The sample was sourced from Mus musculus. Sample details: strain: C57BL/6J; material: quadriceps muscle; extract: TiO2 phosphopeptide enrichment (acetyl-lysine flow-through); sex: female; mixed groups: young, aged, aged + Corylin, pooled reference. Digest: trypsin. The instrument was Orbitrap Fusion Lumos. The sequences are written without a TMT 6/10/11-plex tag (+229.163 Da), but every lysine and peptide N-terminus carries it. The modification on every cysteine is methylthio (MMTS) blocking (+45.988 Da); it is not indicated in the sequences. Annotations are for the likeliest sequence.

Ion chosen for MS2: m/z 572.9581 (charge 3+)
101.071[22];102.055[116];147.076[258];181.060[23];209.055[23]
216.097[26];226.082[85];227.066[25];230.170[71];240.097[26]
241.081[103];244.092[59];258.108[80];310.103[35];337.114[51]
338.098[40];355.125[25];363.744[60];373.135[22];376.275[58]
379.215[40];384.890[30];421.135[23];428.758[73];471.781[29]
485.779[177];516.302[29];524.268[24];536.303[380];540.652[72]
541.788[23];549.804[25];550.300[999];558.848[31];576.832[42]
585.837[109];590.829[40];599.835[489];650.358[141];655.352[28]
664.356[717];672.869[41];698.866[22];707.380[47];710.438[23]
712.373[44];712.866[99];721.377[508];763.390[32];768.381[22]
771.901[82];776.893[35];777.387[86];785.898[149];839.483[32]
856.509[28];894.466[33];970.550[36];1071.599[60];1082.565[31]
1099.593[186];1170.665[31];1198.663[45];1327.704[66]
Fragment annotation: y1 +Q = 147.076, b5 = 856.509, b5^2+ = 428.758, b6 +N = 970.550, b6^2+ = 485.779, b7 +E = 1099.593, b7^2+ = 550.300, b8 +V = 1198.663, b8^2+ = 599.835, b9 +E = 1327.704, b9^2+ = 664.356, b10^2+ +N = 721.377, b11^2+ +E = 785.898, y2-H2O = 258.108, y3-NH3 = 373.135, b4-NH3 = 710.438, b5-NH3 = 839.483, b7-NH3 = 1082.565, b7-NH3^2+ = 541.788, b8-H2O^2+ = 590.829, b9-H2O^2+ = 655.352, b10-H2O^2+ = 712.373, b10-NH3^2+ = 712.866, b11-H2O^2+ = 776.893, b11-NH3^2+ = 777.387, a7 = 1071.599, a8 = 1170.665, int EN-CO = 216.097, int EN-H2O = 226.082, int EN = 244.092, imm(Q) = 101.071, imm(E) = 102.055, cleaved tag = 230.170
Sequences that fit: {"VRELENEVENEQ": "99%"}
Mods: only the fixed ones
Theoretical neutral mass: 1715.8529 Da
Backbone bonds with an ion: 7 of 11
Termini: one end was not made by the enzyme
Order not shown by the fragments: V1-E5